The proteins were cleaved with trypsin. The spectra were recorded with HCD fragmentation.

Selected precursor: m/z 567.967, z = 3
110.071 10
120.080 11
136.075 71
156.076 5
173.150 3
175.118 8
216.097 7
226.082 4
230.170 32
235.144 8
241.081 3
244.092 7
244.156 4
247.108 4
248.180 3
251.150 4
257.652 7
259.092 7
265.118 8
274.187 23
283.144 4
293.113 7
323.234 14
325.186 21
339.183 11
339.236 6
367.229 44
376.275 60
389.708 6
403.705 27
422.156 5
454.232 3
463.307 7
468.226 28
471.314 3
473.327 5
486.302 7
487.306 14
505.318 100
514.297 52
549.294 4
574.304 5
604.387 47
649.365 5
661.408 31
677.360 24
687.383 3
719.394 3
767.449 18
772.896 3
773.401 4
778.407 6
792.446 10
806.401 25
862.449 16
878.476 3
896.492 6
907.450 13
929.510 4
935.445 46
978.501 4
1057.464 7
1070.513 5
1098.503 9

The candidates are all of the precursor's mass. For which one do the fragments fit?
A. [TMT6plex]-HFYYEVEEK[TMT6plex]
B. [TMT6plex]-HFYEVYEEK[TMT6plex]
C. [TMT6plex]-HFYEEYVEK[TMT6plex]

Choice C, [TMT6plex]-HFYEEYVEK[TMT6plex].

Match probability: 99%
Peak labels: 110.07 is imm H | 120.08 is imm F | 136.08 is imm Y | 230.17 is whole tag | 241.08 is EE-H2O internal | 244.16 is y2-H2O++ | 257.65 is b2++ | 259.09 is EE internal | 265.12 is YE-CO internal | 293.11 is YE internal | 339.18 is b3++ | 339.24 is a1 | 367.23 is b1 | 376.28 is y1 | 403.71 is b4++ | 422.16 is YEE internal | 468.23 is b5++ | 486.30 is a2 | 487.31 is y2-H2O | 505.32 is y2 | 514.30 is b2 | 604.39 is y3 | 649.37 is a3 | 677.36 is b3 | 767.45 is y4 | 778.41 is a4 | 806.40 is b4 | 878.48 is y5-H2O | 896.49 is y5 | 907.45 is a5 | 935.45 is b5 | 1070.51 is a6 | 1098.50 is b6